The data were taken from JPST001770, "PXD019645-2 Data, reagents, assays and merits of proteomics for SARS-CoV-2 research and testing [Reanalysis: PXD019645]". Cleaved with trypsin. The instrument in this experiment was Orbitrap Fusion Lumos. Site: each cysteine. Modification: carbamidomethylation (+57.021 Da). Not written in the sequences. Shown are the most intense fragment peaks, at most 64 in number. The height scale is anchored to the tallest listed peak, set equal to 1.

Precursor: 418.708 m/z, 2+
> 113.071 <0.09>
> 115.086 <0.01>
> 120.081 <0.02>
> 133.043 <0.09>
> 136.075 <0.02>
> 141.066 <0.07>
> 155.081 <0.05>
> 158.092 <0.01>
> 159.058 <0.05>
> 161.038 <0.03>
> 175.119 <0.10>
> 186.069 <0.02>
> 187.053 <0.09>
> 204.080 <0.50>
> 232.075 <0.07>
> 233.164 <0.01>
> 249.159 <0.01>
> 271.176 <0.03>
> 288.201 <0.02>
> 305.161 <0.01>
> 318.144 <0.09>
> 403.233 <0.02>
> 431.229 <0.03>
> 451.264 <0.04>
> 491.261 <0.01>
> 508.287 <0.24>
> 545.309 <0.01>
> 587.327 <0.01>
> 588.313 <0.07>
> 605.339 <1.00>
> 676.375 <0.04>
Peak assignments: 175.119 y1 +R | 288.201 y2 +L | 451.264 y3 +Y | 508.287 y4 +G | 605.339 y5 +P | 676.375 y6 +A | 232.075 b2 +CA | 158.092 y1-NH3 | 271.176 y2-NH3 | 491.261 y4-NH3 | 588.313 y5-NH3 | 133.043 a1 | 204.080 a2 | 155.081 int(PG) | 318.144 int(PGY) | 431.229 int(PGYL) | 136.075 imm Y
Call: CAPGYLR
Reliability: likely
Other possibilities: CAPGYIR (long shot)
These differ only by I and L, which have the same mass.
Measured neutral mass: 835.401 Da